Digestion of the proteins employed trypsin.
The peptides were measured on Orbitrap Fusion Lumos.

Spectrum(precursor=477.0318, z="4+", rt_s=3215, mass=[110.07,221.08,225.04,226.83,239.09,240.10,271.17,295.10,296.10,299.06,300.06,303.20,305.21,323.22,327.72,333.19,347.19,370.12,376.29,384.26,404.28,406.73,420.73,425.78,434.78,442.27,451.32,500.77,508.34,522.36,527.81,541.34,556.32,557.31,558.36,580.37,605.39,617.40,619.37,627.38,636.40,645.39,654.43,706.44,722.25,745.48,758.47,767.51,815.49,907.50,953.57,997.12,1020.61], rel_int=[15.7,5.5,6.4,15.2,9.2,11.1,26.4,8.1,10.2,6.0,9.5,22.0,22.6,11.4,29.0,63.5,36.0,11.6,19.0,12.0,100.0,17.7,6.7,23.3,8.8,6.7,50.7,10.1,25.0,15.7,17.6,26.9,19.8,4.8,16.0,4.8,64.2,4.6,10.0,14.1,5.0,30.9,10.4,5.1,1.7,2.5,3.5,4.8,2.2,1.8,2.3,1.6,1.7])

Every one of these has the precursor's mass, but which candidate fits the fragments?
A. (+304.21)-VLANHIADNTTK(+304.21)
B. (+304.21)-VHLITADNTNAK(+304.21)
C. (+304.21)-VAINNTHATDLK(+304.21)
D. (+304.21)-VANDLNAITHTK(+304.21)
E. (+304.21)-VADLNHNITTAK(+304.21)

(B)
Matching b and y ions: 2 for A, 12 for B, 2 for C, 2 for D and 3 for E.

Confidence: 0.99
Identified fragments:
imm H 110.07
b2++ 271.17
intact tag 305.21
b3++ 327.72
a1+ 376.29
b4++ 384.26
b1+ 404.28
b5-H2O++ 425.78
b5++ 434.78
y1+ 451.32
y2+ 522.36
b7++ 527.81
b2+ 541.34
y3-NH3+ 619.37
y3+ 636.40
b3+ 654.43
b4+ 767.51